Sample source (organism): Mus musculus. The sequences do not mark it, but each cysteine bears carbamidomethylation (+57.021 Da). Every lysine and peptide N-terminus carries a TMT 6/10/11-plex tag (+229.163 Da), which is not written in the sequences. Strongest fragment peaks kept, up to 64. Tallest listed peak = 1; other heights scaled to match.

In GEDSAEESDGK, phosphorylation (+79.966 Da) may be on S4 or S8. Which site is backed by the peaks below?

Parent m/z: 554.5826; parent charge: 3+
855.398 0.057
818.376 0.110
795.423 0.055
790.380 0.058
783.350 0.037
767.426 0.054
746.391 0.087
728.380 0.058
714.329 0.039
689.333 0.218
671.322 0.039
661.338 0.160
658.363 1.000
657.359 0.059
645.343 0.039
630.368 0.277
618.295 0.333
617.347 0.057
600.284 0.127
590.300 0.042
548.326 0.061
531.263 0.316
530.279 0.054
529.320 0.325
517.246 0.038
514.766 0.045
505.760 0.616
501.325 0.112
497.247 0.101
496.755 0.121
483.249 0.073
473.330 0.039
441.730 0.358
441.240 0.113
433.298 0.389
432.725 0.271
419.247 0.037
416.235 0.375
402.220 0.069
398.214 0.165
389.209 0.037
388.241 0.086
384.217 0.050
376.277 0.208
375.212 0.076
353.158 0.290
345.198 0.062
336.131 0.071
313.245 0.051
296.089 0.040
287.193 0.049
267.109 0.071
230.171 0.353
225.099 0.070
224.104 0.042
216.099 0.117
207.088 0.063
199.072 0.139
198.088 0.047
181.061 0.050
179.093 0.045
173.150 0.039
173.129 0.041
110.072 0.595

The modification resides on S8; written in full, GEDSAEES[+79.9663]DGK. Putting the modification on S8 matches b4 at 618.295, b5 at 689.333 and b6 at 818.376; putting it on S4 does not.

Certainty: almost certain, 99%
Matched peaks: intact tag at 230.171; b1 at 287.193; y1 at 376.277; a2 at 388.241; b2 at 416.235; y2 at 433.298; b3 at 531.263; y3 at 548.326; a4 at 590.300; b4-H2O at 600.284; y4-H3PO4 at 617.347; b4 at 618.295; a5 at 661.338; b5-H2O at 671.322; b5 at 689.333; y5-H3PO4 at 746.391; a6 at 790.380; b6 at 818.376